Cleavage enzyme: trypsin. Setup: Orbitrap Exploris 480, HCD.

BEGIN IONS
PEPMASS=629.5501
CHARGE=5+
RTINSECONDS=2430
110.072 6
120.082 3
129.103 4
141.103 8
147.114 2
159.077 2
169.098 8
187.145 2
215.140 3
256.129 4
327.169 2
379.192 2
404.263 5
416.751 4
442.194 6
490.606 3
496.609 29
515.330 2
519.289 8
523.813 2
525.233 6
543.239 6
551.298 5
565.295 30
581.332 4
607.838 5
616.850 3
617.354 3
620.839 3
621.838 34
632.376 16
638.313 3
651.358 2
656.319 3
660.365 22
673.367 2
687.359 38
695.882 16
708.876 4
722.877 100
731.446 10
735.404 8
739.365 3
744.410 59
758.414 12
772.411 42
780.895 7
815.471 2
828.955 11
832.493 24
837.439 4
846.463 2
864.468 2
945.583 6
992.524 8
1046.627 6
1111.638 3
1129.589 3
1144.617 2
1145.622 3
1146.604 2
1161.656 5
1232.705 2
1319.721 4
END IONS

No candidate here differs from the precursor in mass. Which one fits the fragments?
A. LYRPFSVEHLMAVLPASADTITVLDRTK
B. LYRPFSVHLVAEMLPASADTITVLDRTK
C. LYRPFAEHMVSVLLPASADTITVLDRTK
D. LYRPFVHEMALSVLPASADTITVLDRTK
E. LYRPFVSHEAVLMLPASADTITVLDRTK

A, i.e. LYRPFSVEHLMAVLPASADTITVLDRTK. In terms of matched b and y ions, the counts are 26 for A, 21 for B, 21 for C, 22 for D and 23 for E.

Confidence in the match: secure, 99%
Ion assignments: 147.114 is y1; 404.263 is y3; 519.289 is y4; 632.376 is y5; 731.446 is y6; 832.493 is y7; 416.751 is y7(2+); 945.583 is y8; 1046.627 is y9; 523.813 is y9(2+); 1161.656 is y10; 581.332 is y10(2+); 616.850 is y11(2+); 1319.721 is y12; 660.365 is y12(2+); 695.882 is y13(2+); 744.410 is y14(2+); 496.609 is y14(3+); 992.524 is b8; 1129.589 is b9; 565.295 is b9(2+); 621.838 is b10(2+); 687.359 is b11(2+); 722.877 is b12(2+); 772.411 is b13(2+); 828.955 is b14(2+); 129.103 is y1-18; 815.471 is y7-17; 1144.617 is y10-17; 607.838 is y11-18(2+); 651.358 is y12-18(2+); 735.404 is y14-18(2+); 846.463 is b7-17; 141.103 is internal PA-28; 159.077 is internal AS; 169.098 is internal PA; 187.145 is internal TI-28; 215.140 is internal TI; 256.129 is internal PAS; 327.169 is internal PASA; 442.194 is internal PASAD; 543.239 is internal PASADT; 110.072 is H immonium; 120.082 is F immonium; 617.354 is y11(2+) 13C